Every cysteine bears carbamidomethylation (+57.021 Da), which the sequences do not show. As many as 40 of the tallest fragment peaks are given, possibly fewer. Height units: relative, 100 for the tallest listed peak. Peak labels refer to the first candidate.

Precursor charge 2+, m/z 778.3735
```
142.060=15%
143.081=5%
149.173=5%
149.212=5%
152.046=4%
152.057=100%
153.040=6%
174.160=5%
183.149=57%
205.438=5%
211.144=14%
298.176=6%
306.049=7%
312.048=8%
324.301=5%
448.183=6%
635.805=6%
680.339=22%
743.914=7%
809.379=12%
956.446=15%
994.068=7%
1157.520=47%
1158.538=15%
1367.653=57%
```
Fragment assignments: 680.339 [y6] | 809.379 [y7] | 956.446 [y8] | 1157.520 [y10] | 635.805 [y11++] | 1367.653 [y12] | 298.176 [PLS internal]
Assignment: STPLSNFEAGQNYK
ID confidence: 90%
Theoretical neutral mass: 1554.7314 Da; Precursor mass error: +0.6 ppm; Bonds covered: 6 of 13; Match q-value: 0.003; From protein: Isoleucine--tRNA ligase, cytoplasmic (iars-1, Q21926); Taxon: Caenorhabditis elegans; Neutral mass: 1554.732 Da; Order not shown by the fragments: S1-T2, S5-N6, A9-K14

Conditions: Sample from Caenorhabditis elegans. Sample details: material: whole worm lysate, RNA bait pulldown; time: gravid adult; medium: NGM plates with E. coli HB101. Protease for the digest: trypsin. Acquisition was done on Q Exactive. Where isotope peaks gave a fragment's charge, it was converted to its singly charged m/z.